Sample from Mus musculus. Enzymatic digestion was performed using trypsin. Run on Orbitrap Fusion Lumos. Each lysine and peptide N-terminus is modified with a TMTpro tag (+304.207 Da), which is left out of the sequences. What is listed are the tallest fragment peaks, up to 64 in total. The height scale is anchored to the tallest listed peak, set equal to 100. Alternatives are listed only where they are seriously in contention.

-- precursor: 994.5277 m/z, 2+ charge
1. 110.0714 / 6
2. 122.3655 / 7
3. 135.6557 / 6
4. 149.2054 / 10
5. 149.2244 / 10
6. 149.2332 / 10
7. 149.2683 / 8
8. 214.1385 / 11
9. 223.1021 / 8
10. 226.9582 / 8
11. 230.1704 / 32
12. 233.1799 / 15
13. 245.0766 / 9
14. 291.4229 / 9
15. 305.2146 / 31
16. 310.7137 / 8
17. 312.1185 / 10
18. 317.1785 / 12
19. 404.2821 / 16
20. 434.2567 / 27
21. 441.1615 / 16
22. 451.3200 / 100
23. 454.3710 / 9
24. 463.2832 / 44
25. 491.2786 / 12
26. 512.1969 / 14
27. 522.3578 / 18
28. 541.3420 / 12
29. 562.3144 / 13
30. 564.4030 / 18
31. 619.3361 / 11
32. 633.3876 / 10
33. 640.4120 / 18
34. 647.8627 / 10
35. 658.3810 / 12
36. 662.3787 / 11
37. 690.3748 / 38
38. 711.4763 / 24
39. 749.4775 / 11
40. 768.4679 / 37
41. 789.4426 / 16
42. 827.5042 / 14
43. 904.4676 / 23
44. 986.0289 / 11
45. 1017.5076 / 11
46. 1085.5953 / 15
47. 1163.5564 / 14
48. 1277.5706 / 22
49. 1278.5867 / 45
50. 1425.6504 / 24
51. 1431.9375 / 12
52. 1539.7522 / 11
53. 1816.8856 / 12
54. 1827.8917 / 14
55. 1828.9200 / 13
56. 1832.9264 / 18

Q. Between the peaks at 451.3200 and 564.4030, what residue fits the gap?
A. That is a gap of 113.0830, so it matches leucine or isoleucine (L/I) (residue mass 113.0841).

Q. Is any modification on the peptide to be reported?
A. None.

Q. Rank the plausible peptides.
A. EGAGAVDEEDFIK
Chance of being right: 0.99

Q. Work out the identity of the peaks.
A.
- y1, 451.3200
- a2, 463.2832
- b5, 690.3748
- cleaved tag, 305.2146
- b1, 434.2567
- y3, 711.4763
- b7, 904.4676
- b10, 1277.5706
- y2, 564.4030
- b6, 789.4426
- b3, 562.3144
- b2, 491.2786
- a5, 662.3787
- b4, 619.3361

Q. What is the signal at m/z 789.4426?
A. That's b6 at m/z 789.4426, in other words the first 6 residues (EGAGAV), charge 1+.

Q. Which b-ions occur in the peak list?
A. b1, b2, b3, b4, b5, b6, b7 and b10.

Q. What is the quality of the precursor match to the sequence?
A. The calculated m/z equals 994.5270; accordingly, the error equals +0.7 ppm.

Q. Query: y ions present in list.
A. y1, y2 and y3.